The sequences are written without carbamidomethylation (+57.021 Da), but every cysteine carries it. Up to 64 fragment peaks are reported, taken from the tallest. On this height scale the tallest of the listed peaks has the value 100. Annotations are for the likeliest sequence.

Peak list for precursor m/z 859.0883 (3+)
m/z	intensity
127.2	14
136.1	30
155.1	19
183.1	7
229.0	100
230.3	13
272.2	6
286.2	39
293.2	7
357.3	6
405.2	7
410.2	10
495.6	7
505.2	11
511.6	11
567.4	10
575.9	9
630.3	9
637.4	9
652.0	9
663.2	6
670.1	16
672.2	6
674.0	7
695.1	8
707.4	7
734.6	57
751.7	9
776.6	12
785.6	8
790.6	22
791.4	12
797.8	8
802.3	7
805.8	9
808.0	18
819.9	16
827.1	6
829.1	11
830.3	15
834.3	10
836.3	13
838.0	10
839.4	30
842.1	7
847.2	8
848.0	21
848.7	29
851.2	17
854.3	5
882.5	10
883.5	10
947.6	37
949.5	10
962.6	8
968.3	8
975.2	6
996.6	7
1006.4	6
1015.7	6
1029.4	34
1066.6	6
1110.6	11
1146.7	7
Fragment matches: 229.0 -> y2, 286.2 -> y3, 357.3 -> y4, 883.5 -> y8, 996.6 -> y9, 272.2 -> b2, 637.4 -> b5, 790.6 -> b13++, 847.2 -> b14++, 882.5 -> b15++, 838.0 -> b14-H2O++, 136.1 -> immonium Y
Top candidate: RDDHLISGQEWELLAEYYAGPL 0.90
Mods: none
Formula: C117H171N29O37
Mass error: +1.6 ppm
Cleavages seen: 8 of 21
Neutral mass: 2574.243 Da
Residues whose order the peaks leave open: R1-D2, D3-L5, I6-L13, E16-Y18, P21-L22

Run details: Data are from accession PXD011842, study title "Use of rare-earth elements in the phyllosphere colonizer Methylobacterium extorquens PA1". The sample comes from Methylorubrum extorquens PA1. Conditions of this sample: strain: PA1; material: bacterial cells; setting: in planta (Arabidopsis thaliana phyllosphere). Digestion was done with trypsin. Acquisition details: instrument Orbitrap Fusion, fragmentation HCD. The fragment scans are low resolution (about ±0.5 m/z).